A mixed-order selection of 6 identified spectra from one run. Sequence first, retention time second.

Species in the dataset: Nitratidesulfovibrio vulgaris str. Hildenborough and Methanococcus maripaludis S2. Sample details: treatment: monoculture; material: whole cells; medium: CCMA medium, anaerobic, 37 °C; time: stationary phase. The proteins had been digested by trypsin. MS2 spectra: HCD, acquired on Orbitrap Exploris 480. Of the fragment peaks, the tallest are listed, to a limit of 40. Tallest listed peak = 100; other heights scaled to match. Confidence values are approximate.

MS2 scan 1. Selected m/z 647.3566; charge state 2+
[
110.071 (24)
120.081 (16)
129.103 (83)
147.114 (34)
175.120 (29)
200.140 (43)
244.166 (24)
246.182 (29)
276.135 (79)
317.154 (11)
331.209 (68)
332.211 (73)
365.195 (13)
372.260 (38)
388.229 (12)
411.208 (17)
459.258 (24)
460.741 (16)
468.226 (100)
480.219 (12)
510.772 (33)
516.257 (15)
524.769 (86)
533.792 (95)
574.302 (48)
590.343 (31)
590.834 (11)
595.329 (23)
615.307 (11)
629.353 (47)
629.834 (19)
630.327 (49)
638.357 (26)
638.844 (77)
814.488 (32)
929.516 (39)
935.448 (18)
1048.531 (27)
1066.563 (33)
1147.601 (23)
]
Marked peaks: imm(H) 110.07, y1-18 129.10, y1 147.11, a2 200.14, y2 246.18, b3 365.20, b8(2+) 468.23, b4 480.22, b9-17(2+) 516.26, b9(2+) 524.77, y9(2+) 533.79, b10(2+) 574.30, y10(2+) 590.34, prec-18(2+) 638.36, prec-17(2+) 638.84, y7 814.49, y8 929.52, b8 935.45, b9 1048.53, y9 1066.56, b10 1147.60
Candidates:
  NLHDGRNQIVK (secure)
Recorded at 7.9 min

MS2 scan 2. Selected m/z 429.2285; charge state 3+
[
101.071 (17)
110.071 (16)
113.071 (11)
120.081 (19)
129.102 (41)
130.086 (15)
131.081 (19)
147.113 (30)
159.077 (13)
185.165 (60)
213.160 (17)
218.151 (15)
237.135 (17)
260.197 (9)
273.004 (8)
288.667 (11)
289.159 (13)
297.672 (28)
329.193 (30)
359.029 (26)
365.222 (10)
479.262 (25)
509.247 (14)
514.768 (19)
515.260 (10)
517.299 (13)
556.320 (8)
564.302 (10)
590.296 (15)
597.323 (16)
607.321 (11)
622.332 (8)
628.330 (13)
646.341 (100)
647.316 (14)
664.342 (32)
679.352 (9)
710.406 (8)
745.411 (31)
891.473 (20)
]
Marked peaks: imm(Q) 101.07, imm(H) 110.07, imm(F) 120.08, y1-18 129.10, y1-17 130.09, a2 131.08, y1 147.11, b2 159.08, y2 218.15, y3 365.22, y4 479.26, b5 509.25, y9(2+) 514.77, y10(2+) 564.30, y5-17 590.30, y5 607.32, b6 622.33, y6-17 647.32, y6 664.34, b7 679.35, y8 891.47
Candidates:
  GTVHNLGQNFAK (secure)
Recorded at 13.8 min

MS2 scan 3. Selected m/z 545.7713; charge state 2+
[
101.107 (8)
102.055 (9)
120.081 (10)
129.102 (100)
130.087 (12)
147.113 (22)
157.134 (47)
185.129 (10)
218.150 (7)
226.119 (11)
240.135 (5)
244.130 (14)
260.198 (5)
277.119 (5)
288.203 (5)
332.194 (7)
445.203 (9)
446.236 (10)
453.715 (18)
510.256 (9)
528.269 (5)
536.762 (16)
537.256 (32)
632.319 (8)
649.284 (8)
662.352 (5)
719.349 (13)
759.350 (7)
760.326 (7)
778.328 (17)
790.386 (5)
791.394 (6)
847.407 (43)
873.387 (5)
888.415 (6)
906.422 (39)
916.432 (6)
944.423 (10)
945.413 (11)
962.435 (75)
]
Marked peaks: a1 101.11, y1-18 129.10, y1-17 130.09, y1 147.11, y2 218.15, b2-18 226.12, b2 244.13, y3 332.19, y4 446.24, prec-18(2+) 536.76, prec-17(2+) 537.26, y5 632.32, y6 719.35, b7 759.35, y7 790.39, y8 847.41, b8 873.39, a9 916.43, b9 944.42, y9-17 945.41, y9 962.44
Candidates:
  KN[Deamidated]GASWNNAK (secure)
Recorded at 8.5 min

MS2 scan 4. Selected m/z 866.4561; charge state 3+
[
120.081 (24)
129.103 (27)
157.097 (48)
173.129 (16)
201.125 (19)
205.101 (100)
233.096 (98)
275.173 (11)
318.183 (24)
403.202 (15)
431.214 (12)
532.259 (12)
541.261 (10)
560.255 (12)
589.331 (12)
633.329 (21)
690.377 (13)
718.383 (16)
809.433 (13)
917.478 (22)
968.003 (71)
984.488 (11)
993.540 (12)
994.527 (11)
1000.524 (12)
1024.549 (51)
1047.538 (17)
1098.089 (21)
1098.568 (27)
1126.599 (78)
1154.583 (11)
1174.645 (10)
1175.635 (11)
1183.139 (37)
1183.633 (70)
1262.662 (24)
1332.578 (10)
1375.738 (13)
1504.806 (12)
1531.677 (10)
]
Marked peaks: imm(F) 120.08, y1-18 129.10, internal-IS-28 173.13, internal-IS 201.13, a2 205.10, b2 233.10, y2 275.17, a3 318.18, b4 403.20, internal-ITTD 431.21, b5-18 532.26, y5 589.33, y6 690.38, y14(2+) 809.43, y16(2+) 917.48, y17(2+) 968.00, y18(2+) 1024.55, y9 1047.54, y19(2+) 1098.09, y20(2+) 1126.60, y10 1175.64, y21(2+) 1183.14, y21(2+) iso1 1183.63, y11 1262.66, y12 1375.74, y13 1504.81
Candidates:
  TMLGFITTDIEISKEDLTNSLQK (secure)
Recorded at 49.9 min

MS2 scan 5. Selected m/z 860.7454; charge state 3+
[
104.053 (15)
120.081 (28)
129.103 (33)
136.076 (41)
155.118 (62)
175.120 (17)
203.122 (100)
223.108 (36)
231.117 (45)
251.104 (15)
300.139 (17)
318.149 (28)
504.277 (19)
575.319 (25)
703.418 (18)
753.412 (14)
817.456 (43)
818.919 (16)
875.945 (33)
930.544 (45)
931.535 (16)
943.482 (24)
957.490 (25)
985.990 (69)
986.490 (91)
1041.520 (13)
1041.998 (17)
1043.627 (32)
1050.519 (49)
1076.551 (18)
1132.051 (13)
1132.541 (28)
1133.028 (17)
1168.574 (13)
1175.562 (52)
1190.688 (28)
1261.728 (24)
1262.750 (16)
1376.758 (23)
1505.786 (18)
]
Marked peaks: imm(M) 104.05, imm(F) 120.08, imm(Y) 136.08, y1 175.12, a2 203.12, internal-SY-28 223.11, b2 231.12, internal-SY 251.10, b3-18 300.14, b3 318.15, y4 504.28, y5 575.32, y6 703.42, y13(2+) 753.41, y7 817.46, y14(2+) 818.92, y15(2+) 875.95, y8 930.54, y16(2+) 957.49, y17(2+) 985.99, y17(2+) iso1 986.49, y18-18(2+) 1041.52, y18-17(2+) 1042.00, y9 1043.63, y18(2+) 1050.52, y19(2+) 1132.05, y20(2+) 1175.56, y10 1190.69, y11 1261.73, y12 1376.76, y13 1505.79
Candidates:
  VMSYEGYNMEDAFIINKASLER (secure)
Recorded at 36.0 min

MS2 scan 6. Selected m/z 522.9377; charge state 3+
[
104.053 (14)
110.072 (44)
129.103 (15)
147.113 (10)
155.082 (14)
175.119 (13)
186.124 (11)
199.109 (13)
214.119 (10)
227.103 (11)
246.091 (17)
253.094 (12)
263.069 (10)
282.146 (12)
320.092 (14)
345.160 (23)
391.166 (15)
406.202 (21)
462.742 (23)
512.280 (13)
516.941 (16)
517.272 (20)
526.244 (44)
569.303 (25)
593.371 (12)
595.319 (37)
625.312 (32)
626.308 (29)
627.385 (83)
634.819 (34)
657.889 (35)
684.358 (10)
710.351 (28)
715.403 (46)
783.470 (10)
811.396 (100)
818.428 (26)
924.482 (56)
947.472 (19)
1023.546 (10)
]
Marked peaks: imm(M) 104.05, y1-18 129.10, y1 147.11, internal-NV-28 186.12, internal-NV 214.12, internal-MN 246.09, b3-17 282.15, internal-VMN 345.16, y6(2+) 406.20, y7(2+) 462.74, y8(2+) 512.28, prec-18(3+) 516.94, prec-18(3+) iso1 517.27, b5-18 526.24, y9(2+) 569.30, y4 595.32, b6-18 625.31, b6-17 626.31, y10(2+) 634.82, y11(2+) 684.36, y5 710.35, y6 811.40, y7 924.48, y8 1023.55
Candidates:
  QAVMNVLTDERYK (secure)
Recorded at 24.0 min